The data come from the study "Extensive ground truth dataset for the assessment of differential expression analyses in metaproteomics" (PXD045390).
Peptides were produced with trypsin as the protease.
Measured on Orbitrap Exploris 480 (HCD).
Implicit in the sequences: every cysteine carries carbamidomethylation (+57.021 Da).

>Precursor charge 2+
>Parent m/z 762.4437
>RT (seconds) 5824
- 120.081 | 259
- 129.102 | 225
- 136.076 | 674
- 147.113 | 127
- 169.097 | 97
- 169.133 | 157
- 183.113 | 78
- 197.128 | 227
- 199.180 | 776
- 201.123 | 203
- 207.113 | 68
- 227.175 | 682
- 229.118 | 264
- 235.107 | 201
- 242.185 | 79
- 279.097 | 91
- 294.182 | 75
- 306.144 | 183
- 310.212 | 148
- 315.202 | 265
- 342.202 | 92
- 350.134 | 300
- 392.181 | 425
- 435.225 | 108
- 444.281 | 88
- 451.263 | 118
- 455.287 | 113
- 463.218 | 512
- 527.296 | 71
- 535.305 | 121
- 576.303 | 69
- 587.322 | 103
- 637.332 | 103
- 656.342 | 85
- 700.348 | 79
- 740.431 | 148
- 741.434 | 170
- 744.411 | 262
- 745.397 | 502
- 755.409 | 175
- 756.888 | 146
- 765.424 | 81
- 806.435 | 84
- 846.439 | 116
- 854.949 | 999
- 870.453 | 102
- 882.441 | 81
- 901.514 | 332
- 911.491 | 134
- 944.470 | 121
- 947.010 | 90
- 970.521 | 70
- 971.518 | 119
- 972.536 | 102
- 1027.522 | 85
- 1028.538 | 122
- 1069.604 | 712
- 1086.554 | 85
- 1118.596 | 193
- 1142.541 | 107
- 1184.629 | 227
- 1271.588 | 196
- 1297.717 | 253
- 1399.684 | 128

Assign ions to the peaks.
129.102 is y1-18; 136.076 is immonium Y; 147.113 is y1; 199.180 is a2; 201.123 is y2-17; 227.175 is b2; 315.202 is y3; 342.202 is internal-ILD; 451.263 is y8^2+; 455.287 is b4; 535.305 is y10^2+; 587.322 is internal-PQYVV; 656.342 is internal-PAPQYV; 901.514 is y8; 1069.604 is y10; 1184.629 is y11; 1297.717 is y12

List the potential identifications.
IILDPAPQYVVPAK (0.99)
Probable second peptide in the scan: LDYAIPVLKEDFDKTQNFK/3 at m/z 762.07, with 229.118 is b2; 294.182 is y2; 392.181 is b3; 463.218 is b4; 576.303 is b5; 637.332 is y5; 765.424 is y6; 1027.522 is y8; 1142.541 is y9; 1271.588 is y10; 1399.684 is y11